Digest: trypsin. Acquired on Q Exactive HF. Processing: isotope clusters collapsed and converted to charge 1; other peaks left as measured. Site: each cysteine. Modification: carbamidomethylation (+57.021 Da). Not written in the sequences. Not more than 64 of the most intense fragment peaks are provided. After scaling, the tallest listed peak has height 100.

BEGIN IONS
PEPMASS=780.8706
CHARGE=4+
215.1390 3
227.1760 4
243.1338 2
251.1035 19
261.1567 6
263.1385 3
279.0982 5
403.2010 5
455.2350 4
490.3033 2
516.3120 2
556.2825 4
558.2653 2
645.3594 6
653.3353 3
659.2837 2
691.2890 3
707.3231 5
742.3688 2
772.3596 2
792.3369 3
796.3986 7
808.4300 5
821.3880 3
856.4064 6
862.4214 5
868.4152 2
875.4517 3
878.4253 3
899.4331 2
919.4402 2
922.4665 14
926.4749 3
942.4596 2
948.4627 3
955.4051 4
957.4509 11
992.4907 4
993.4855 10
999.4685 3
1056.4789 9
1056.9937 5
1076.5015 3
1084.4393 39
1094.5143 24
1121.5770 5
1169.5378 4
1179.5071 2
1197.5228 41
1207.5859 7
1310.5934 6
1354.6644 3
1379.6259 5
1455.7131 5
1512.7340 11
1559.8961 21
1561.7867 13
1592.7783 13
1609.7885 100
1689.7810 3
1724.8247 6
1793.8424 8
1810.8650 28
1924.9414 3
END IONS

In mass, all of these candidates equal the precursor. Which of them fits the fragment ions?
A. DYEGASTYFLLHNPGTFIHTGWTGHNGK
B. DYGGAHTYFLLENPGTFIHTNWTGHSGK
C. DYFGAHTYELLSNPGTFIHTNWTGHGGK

Candidate C.

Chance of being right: 0.99
Matched peaks: 215.1390 [int EL-CO], 227.1760 [int LL], 243.1338 [int EL], 251.1035 [a2], 261.1567 [y3], 279.0982 [b2], 403.2010 [y11(3+)], 455.2350 [y5], 556.2825 [y6], 691.2890 [b6], 742.3688 [y7], 792.3369 [b7], 796.3986 [y15-H2O(2+)], 856.4064 [y8], 862.4214 [y16(2+)], 955.4051 [b8], 957.4509 [y9], 1076.5015 [y10-H2O], 1084.4393 [b9], 1094.5143 [y10], 1179.5071 [b10-H2O], 1197.5228 [b10], 1207.5859 [y11], 1310.5934 [b11], 1354.6644 [y12], 1379.6259 [b12-H2O], 1455.7131 [y13], 1512.7340 [y14], 1592.7783 [y15-NH3], 1609.7885 [y15], 1793.8424 [y17-NH3], 1810.8650 [y17]